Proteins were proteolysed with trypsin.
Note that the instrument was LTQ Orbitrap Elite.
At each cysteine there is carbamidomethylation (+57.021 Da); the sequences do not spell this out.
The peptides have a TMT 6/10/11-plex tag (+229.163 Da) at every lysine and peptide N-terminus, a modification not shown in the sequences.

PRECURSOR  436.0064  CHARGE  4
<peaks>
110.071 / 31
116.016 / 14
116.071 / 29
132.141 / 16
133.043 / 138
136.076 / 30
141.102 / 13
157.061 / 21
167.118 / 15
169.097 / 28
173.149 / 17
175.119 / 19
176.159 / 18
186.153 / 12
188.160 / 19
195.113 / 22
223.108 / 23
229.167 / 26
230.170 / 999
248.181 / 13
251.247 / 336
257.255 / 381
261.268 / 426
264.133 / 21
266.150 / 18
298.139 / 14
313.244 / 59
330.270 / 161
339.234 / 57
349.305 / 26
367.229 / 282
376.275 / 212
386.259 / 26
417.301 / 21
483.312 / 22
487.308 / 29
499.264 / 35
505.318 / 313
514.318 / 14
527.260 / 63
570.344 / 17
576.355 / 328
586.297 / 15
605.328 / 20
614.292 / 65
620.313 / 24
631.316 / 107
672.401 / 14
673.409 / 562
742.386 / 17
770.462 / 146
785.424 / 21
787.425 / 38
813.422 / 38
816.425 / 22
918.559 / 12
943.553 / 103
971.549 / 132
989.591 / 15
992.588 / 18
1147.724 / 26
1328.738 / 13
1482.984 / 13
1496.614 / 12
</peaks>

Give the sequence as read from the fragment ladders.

The precursor sits at m/z 436.0064 with charge 4+, so the neutral mass is 1739.996 Da.

y-ion ladder, read starting at the C-terminus, from H2O plus a proton (19.018):
y1 376.275: +357.257 = K(+229.16)
y2 505.318: +129.043 = E
y3 576.355: +71.037 = A
y4 673.409: +97.054 = P
y5 770.462: +97.053 = P
From the last y ion to the intact peptide (MH+): 970.54 = a stretch that the mass alone does not identify

b series read N-terminus first; origin at a proton (1.007):
b1 367.229: +366.222 = H with the terminal +229.16
b2 527.260: +160.031 = C(+57.02)
b3 614.292: +87.032 = S
b4 971.549: +357.257 = K(+229.16)

The assignment is HCSKPPAEK, and calculation gives its mass as 1739.996 Da.

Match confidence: almost certain, 99%
Annotation: 110.071 immonium H, 133.043 immonium C(cam), 230.170 cleaved tag, 264.133 b2++, 266.150 PPA internal, 298.139 PAE internal, 339.234 a1, 367.229 b1, 376.275 y1, 487.308 y2-H2O, 499.264 a2, 505.318 y2, 527.260 b2, 576.355 y3, 586.297 a3, 605.328 CSK internal, 614.292 b3, 673.409 y4, 770.462 y5, 943.553 a4, 971.549 b4